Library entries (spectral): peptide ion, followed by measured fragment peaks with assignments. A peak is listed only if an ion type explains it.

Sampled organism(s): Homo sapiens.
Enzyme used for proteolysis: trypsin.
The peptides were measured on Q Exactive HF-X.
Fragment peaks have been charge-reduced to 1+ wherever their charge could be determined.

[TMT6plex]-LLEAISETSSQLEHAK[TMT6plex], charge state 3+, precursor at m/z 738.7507
101.07/9 imm. Q | 102.05/11 imm. E | 110.07/29 imm. H | 230.17/100 cleaved tag | 376.28/76 y1 | 447.31/60 y2 | 456.34/8 b2 | 584.37/90 y3 | 695.40/11 y4-H2O | 713.41/30 y4 |
769.50/50 b5 | 826.50/21 y5 | 838.52/16 b6-H2O | 856.54/16 b6 | 985.57/16 b7 | 1086.63/14 b8 | 1155.65/8 b9-H2O | 2214.24/11 parent
Est. probability: 99%

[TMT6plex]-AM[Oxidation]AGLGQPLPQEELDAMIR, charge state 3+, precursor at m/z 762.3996
101.07/8 imm. Q | 175.12/25 y1 | 183.15/25 int(PL-CO) | 186.09/14 int(GQ) | 198.12/7 int(QP-CO) | 211.14/5 int(PL) | 226.12/21 int(QP) | 230.17/36 cleaved tag | 271.17/7 y2-NH3 | 288.20/5 y2 |
301.21/6 b1 | 355.16/13 int(PQE) | 448.24/6 b2 | 484.20/7 int(PQEE) | 490.28/45 y4 | 512.30/8 b4-CH4SO | 519.28/14 b3 | 576.30/69 b4 | 605.31/8 y5 | 625.39/9 b5-CH4SO |
661.39/11 a5 | 682.41/9 b6-CH4SO | 689.39/47 b5 | 718.39/10 y6 | 746.41/35 b6 | 810.47/28 b7-CH4SO | 846.47/6 a7 | 874.47/68 b7 | 971.52/8 b8 | 976.48/24 y8 |
1084.60/5 b9 | 1086.52/5 y9-H2O | 1087.51/6 y9-NH3 | 1184.56/8 y10-NH3 | 1201.59/100 y10 | 1411.73/12 y12
Est. probability: 99%

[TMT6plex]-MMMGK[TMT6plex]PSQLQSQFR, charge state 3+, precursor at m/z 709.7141
101.07/3 imm. Q | 112.09/2 imm. R-NH3 | 120.08/6 imm. F | 158.09/3 y1-NH3 | 175.12/13 y1 | 230.17/44 cleaved tag | 305.16/2 y2-NH3 | 333.22/4 a1 | 361.21/8 b1 | 492.25/6 b2 |
623.29/3 b3 | 665.34/2 y5 | 680.31/2 b4 | 704.05/2 parent-NH3^3 | 993.51/2 y8 | 1009.58/5 a5 | 1037.57/14 b5 | 1090.56/19 y9 | 1321.72/5 a8 | 1349.71/11 b8 |
1434.80/3 a9 | 1462.80/6 b9 | 1504.84/2 y11 | 1590.86/5 b10 | 1766.92/7 y13 | 2127.13/100 parent
Est. probability: 99%

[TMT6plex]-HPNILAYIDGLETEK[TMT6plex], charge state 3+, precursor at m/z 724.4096
102.05/9 imm. E | 110.07/50 imm. H | 136.08/61 imm. Y | 212.10/10 int(PN) | 230.17/100 cleaved tag | 367.23/26 b1 | 376.28/91 y1 | 505.32/15 y2 | 578.33/55 b3 | 606.37/29 y3 |
663.41/34 a4 | 691.41/73 b4 | 735.41/26 y4 | 776.50/11 a5 | 804.49/64 b5 | 875.53/75 b6 | 905.51/9 y6 | 1020.54/14 y7 | 1038.59/9 b7
Est. probability: 99%

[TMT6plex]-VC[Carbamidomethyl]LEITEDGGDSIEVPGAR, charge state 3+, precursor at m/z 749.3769
102.05/6 imm. E | 175.12/9 y1 | 230.17/100 cleaved tag | 329.24/4 b1 | 383.20/11 y4-NH3 | 400.23/25 y4 | 489.27/9 b2 | 499.30/11 y5 | 602.35/9 b3 | 628.34/13 y6 |
703.40/4 a4 | 731.40/37 b4 | 741.43/5 y7 | 828.46/9 y8 | 927.52/4 b6-H2O | 945.53/6 b6 | 1057.52/5 y11 | 1172.55/4 y12
Est. probability: 99%

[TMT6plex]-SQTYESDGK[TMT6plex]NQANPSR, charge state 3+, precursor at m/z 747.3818
175.12/4 y1 | 230.17/4 cleaved tag | 317.20/1 b1 | 342.18/3 y3-NH3 | 359.20/2 y3 | 445.26/1 b2 | 546.31/2 b3 | 709.37/2 b4 | 838.42/2 b5 | 1040.47/6 b7 |
1200.66/19 y9 | 1402.72/2 y11 | 1694.83/1 y13 | 1696.85/2 b11 | 1864.92/1 b13-NH3 | 1881.93/6 b13 | 2240.13/100 parent
Est. probability: 99%